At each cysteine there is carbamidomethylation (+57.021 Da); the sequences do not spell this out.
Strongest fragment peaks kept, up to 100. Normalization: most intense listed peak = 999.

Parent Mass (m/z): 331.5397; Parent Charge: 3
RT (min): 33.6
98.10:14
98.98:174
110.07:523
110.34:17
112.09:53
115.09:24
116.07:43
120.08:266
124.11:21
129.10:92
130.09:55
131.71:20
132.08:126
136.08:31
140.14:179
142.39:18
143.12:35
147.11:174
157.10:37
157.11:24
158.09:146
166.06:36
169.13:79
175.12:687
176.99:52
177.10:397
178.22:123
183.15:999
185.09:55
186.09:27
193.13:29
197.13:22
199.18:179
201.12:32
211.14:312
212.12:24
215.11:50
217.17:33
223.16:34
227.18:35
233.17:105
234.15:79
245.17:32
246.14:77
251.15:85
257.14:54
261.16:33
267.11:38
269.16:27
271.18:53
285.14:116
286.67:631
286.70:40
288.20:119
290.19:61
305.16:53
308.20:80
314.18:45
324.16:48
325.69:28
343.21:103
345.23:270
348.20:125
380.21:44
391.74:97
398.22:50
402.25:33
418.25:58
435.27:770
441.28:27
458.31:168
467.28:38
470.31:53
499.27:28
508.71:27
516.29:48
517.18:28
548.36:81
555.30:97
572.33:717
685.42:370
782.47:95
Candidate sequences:
* PLPLHFLR 90%
Modifications: none
Molecular formula: C49H77N13O9
Intensity explained: 66%
Stretches of unproven order: P1-L2
What each peak is: 110.07 -> imm. H, 112.09 -> imm. R-NH3, 120.08 -> imm. F, 157.11 -> y1-H2O, 158.09 -> y1-NH3, 175.12 -> y1, 183.15 -> a2, 193.13 -> b2-H2O, 211.14 -> b2, 223.16 -> int LH-CO, 233.17 -> int FL-CO, 251.15 -> int LH, 257.14 -> int HF-CO, 261.16 -> int FL, 271.18 -> y2-NH3, 285.14 -> int HF, 286.67 -> y4(2+), 288.20 -> y2, 290.19 -> b3-H2O, 308.20 -> b3, 343.21 -> y5(2+), 348.20 -> int PLH, 391.74 -> y6(2+), 398.22 -> int LHF, 418.25 -> y3-NH3, 435.27 -> y3, 555.30 -> y4-NH3, 572.33 -> y4, 685.42 -> y5, 782.47 -> y6

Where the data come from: organism=Homo sapiens. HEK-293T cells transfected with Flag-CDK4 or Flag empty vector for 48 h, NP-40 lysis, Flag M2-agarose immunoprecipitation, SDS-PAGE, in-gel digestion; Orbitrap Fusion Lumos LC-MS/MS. The sample: strain: HEK-293T; material: cells; genotype: Flag empty vector; treatment: anti-Flag immunoprecipitation; time: 48 h after transfection; extract: Flag M2-agarose pull-down, SDS-PAGE. The digest was prepared with trypsin. The instrument was Orbitrap Fusion Lumos, and the fragmentation method was HCD.